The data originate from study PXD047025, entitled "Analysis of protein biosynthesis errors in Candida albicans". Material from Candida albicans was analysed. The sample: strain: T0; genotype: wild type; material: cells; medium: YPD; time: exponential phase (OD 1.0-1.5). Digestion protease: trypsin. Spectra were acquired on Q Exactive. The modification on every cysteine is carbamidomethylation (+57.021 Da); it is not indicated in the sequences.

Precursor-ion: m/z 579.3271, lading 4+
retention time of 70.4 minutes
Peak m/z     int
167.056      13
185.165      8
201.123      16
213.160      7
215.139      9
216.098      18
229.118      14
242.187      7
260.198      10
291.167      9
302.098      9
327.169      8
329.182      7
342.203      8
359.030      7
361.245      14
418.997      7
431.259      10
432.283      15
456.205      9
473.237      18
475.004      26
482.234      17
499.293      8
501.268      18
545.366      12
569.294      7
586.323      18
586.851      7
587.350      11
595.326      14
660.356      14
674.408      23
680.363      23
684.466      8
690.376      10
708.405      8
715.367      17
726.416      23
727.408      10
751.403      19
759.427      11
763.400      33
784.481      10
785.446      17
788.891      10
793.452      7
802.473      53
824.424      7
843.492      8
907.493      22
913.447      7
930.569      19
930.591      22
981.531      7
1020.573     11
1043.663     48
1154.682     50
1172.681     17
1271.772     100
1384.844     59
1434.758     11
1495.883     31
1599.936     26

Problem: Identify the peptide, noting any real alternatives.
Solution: SKEQLESQLVELKQELATLK
Chance of being right: 99%

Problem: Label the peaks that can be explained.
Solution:
260.198: y2
361.245: y3
432.283: y4
545.366: y5
674.408: y6
802.473: y7
930.569: y8
1043.663: y9
1172.681: y10
586.851: y10++
1271.772: y11
1384.844: y12
1599.936: y14
473.237: b4
586.323: b5
715.367: b6
785.446: y7-NH3
1154.682: y10-H2O
1495.883: y13-NH3
327.169: b3-H2O
456.205: b4-NH3
569.294: b5-NH3
185.165: LV-CO internal
201.123: VE-CO internal
213.160: LV internal
215.139: TL internal
216.098: SQ internal
229.118: VE internal
329.182: SQL internal
342.203: LVE internal
499.293: KEQL internal
Likely interfering peptide: KITGFTDIGEDILGVTDIM(ox)KK [z=4] - b2 242.187, y6 751.403, b7 763.400, y8 907.493, y9 1020.573, y13 1434.758